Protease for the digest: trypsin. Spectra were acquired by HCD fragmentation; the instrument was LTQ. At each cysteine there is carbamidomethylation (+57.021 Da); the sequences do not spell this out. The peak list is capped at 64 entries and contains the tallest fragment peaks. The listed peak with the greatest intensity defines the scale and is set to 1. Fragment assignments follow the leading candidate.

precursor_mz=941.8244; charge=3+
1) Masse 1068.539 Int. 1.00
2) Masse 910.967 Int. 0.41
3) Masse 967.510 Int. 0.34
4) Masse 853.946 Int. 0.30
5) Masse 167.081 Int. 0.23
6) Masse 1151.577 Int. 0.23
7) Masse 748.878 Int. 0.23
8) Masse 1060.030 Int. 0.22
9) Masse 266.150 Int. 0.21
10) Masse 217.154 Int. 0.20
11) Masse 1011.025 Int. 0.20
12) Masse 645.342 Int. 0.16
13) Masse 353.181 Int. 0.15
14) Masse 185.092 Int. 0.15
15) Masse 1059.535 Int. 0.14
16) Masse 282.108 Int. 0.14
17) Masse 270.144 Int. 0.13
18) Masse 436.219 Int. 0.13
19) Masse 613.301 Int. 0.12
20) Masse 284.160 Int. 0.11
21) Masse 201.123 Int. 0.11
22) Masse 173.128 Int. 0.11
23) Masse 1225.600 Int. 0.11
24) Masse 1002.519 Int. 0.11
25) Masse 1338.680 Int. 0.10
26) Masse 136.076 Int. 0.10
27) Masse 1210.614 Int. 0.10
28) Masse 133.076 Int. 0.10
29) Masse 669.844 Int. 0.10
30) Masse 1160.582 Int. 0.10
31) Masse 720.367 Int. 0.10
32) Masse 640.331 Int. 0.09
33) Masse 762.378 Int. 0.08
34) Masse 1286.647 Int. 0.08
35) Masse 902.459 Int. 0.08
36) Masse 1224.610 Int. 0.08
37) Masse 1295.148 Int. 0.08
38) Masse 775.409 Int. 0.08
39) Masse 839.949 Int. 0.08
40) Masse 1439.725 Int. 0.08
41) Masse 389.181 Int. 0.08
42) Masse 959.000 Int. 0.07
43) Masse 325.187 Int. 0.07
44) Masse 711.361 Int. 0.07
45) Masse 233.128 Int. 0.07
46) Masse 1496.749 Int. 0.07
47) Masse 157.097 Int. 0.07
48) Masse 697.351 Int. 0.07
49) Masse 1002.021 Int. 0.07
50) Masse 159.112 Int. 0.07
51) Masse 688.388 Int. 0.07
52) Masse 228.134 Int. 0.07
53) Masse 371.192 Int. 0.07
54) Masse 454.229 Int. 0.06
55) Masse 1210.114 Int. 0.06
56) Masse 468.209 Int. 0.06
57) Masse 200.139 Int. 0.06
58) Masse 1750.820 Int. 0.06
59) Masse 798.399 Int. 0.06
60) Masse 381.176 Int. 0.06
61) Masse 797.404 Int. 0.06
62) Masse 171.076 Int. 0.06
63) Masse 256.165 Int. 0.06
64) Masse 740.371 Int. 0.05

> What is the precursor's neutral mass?
Taking the proton mass 1.00728 off the m/z and then multiplying by 3 gives 2822.451 Da.

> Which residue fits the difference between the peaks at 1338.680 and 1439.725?
Observed difference: 101.045. Matching residue: threonine (T). Residue mass: 101.048.

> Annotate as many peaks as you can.
* 1068.539 = b19(2+)
* 910.967 = b16(2+)
* 967.510 = b17(2+)
* 853.946 = b15(2+)
* 167.081 = internal-PS-H2O
* 1151.577 = b21-H2O(2+)
* 748.878 = b13(2+)
* 1060.030 = b19-NH3(2+)
* 266.150 = internal-PSV-H2O
* 217.154 = y2
* 1011.025 = b18(2+)
* 185.092 = internal-PS
* 1059.535 = b19-H2O(2+)
* 613.301 = b10(2+)
* 284.160 = internal-PSV
* 201.123 = internal-LS
* 173.128 = internal-LS-CO
* 1225.600 = b10
* 1002.519 = b18-NH3(2+)
* 1338.680 = b11
* 136.076 = imm. Y
* 1210.614 = b22(2+) M+1
* 669.844 = b11(2+)
* 1160.582 = b21(2+)
* 720.367 = b12(2+)
* 640.331 = internal-PLNLSD
* 902.459 = b16-NH3(2+)
* 1295.148 = b24-H2O(2+)
* 775.409 = b6
* 1439.725 = b12
* 959.000 = b17-NH3(2+)
* 325.187 = internal-PLN
* 711.361 = b12-H2O(2+)
* 1496.749 = b13
* 157.097 = internal-PS-CO
* 1002.021 = b18-H2O(2+)
* 688.388 = y7
* 228.134 = internal-NL
* 371.192 = internal-PSVS
* 1210.114 = b22(2+)
* 200.139 = internal-NL-CO
* 797.404 = b14(2+)
* 740.371 = b13-NH3(2+)

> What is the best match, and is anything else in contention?
KNLQQYHPTDITGPLNLSDPSVSTVV - 99%

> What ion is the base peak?
The peak at m/z 1068.539 comes from b19(2+), that is, the first 19 residues (KNLQQYHPTDITGPLNLSD), charge 2+.

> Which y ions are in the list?
y2 and y7.

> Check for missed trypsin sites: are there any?
The peptide has 1, after K1.

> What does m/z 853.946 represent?
The ion observed at m/z 853.946 is b15(2+). It represents the first 15 residues (KNLQQYHPTDITGPL), charge 2+.